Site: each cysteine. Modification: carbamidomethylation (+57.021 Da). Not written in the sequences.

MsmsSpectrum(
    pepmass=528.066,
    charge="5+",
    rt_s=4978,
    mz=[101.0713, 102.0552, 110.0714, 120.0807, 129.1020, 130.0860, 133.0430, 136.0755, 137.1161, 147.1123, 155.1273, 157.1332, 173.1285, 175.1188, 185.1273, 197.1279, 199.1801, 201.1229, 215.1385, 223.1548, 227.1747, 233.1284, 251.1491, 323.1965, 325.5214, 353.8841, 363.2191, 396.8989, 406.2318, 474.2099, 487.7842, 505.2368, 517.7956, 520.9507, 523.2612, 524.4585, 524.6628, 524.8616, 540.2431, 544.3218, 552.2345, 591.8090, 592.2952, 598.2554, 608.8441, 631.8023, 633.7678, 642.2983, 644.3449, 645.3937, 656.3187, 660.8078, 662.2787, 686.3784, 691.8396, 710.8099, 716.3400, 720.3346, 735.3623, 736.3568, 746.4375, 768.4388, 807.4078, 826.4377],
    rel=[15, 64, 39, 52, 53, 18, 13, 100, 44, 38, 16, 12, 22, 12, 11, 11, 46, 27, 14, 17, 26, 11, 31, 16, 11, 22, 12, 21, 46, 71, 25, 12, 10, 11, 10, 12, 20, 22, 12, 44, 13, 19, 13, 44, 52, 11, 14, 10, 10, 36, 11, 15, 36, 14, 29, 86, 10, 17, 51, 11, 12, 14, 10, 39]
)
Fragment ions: 710.8099 [y12²⁺]; 474.2099 [y12³⁺]; 102.0552 [imm. E]; 129.1020 [y1-H2O]; 120.0807 [imm. F]; 608.8441 [b11²⁺]; 406.2318 [b11³⁺]; 544.3218 [b10²⁺]; 598.2554 [y9²⁺]; 110.0714 [imm. H]; 147.1123 [y1]; 662.2787 [y11²⁺]; 251.1491 [b2]; 487.7842 [b9²⁺]; 524.8616 [p-NH3⁵⁺ isotope]; 524.6628 [p-NH3⁵⁺]; 130.0860 [y1-NH3]; 223.1548 [a2]; 633.7678 [y10²⁺]; 133.0430 [imm. C(cam)]; 363.2191 [b10³⁺]; 157.1332 [AI-CO internal]; 524.4585 [p-H2O⁵⁺]; 325.5214 [b9³⁺]; 185.1273 [AI internal]
Peptide call: HLKPGDRVAIEPGAPREN[Deamidated]DEFCK - 0.90
PTMs: deamidation on N18
Backbone bonds with an ion: 8 of 22
From protein: Sorbitol dehydrogenase (SORD, Q00796)
Location: 85-107

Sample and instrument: The biological material was derived from Homo sapiens. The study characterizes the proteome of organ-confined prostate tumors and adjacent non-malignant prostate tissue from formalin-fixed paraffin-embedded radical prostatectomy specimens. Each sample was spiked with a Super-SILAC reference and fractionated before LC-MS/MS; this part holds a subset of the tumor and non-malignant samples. Conditions of this sample: material: prostate tissue (FFPE radical prostatectomy); extract: whole cell protein extract, SAX fractionated; method: Super-SILAC spike-in reference, Q Exactive. For digestion, trypsin was used. Fragmented using HCD.